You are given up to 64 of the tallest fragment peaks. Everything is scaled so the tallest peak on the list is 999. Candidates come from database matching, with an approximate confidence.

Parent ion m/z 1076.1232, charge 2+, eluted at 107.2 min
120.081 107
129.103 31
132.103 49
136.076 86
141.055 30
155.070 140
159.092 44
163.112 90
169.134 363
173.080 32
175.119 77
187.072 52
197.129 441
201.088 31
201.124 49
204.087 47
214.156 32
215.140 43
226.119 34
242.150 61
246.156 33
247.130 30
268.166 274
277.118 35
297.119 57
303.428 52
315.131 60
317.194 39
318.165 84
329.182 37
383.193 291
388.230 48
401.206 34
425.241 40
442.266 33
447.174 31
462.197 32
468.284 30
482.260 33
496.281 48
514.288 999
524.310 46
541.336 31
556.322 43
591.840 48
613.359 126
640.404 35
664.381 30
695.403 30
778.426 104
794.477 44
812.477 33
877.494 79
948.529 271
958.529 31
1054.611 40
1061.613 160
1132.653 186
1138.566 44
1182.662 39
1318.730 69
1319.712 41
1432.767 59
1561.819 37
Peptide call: QLSIVVTALEGAAATLVPVADL [98%]
Modified residues: none | Explained intensity: 41% | From protein: Aminopeptidase NAALADL1 (Naaladl1, Q7M758) | Protein's organism: Mus musculus
Ion assignments: 132.103 is y1 | 214.156 is a2 | 242.150 is b2 | 247.130 is y2 | 268.166 is internal PVA | 318.165 is y3 | 329.182 is b3 | 383.193 is internal PVAD | 425.241 is b4-NH3 | 442.266 is b4 | 496.281 is y5-H2O | 514.288 is y5 | 524.310 is b5-NH3 | 541.336 is b5 | 613.359 is y6 | 640.404 is b6 | 794.477 is b8-H2O | 812.477 is b8 | 1054.611 is b10 | 1182.662 is b12
Another precursor seems to contribute: EANFEENWAIAVNYLAAAR, charge 2, m/z 1076.53; its peaks: 175.119 is y1 | 201.088 is b2 | 246.156 is y2 | 315.131 is b3 | 317.194 is y3 | 388.230 is y4 | 462.197 is b4 | 664.381 is y6 | 778.426 is y7 | 877.494 is y8 | 948.529 is y9 | 1061.613 is y10 | 1132.653 is y11 | 1318.730 is y12 | 1432.767 is y13 | 1561.819 is y14

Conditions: The study's record names Homo sapiens and Mus musculus. Cleaved with trypsin. Dissociation method: HCD.